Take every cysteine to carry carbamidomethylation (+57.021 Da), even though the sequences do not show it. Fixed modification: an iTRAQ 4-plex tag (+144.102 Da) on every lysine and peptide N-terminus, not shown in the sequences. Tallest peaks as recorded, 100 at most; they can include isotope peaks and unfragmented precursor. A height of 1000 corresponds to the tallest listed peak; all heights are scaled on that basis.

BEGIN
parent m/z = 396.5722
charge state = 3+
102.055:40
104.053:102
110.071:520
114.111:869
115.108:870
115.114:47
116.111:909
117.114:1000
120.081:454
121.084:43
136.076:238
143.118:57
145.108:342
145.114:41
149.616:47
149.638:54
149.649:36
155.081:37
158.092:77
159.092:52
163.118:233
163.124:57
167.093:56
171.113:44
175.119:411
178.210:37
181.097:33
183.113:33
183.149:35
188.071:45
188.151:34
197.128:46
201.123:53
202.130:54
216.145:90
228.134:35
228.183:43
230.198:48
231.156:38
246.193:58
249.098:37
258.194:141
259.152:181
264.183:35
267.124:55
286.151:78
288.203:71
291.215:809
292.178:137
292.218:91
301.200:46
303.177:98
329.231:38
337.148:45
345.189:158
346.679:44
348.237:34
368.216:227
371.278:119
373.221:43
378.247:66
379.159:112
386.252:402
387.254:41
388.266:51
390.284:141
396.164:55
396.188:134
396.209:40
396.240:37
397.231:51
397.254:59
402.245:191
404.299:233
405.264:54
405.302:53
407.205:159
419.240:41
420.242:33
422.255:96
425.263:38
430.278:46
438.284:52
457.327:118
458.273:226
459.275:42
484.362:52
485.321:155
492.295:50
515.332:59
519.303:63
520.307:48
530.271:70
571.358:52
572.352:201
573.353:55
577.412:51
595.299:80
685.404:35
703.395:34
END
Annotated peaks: 117.114: reporter ion; 116.111: reporter ion; 115.108: reporter ion; 114.111: reporter ion; 175.119: y1; 386.252: b3; 145.108: cleaved tag; 572.352: y5; 402.245: y3; 485.321: b4; 457.327: a4; 104.053: M immonium; 303.177: y2; 216.145: b1; 286.151: y2-NH3; 158.092: y1-NH3; 515.332: y4; 573.353: y5 iso1; 115.114: reporter ion; 387.254: b3 iso1; 329.231: b2; 703.395: y6; 188.151: a1
Proposed sequence: ALGVMGLVQR
How sure: 0.99
Other candidates: nothing close
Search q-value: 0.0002
Protein: Hormone-sensitive lipase (Lipe, P54310)
Location: 500-509
Taxon: Mus musculus
Observed mass: 1186.695 Da

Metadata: The biological material was derived from Mus musculus. Conditions of this sample: material: sperm; itraq mix: Cmtm4 knockout and wild type. Enzyme: trypsin. MS used: Q Exactive.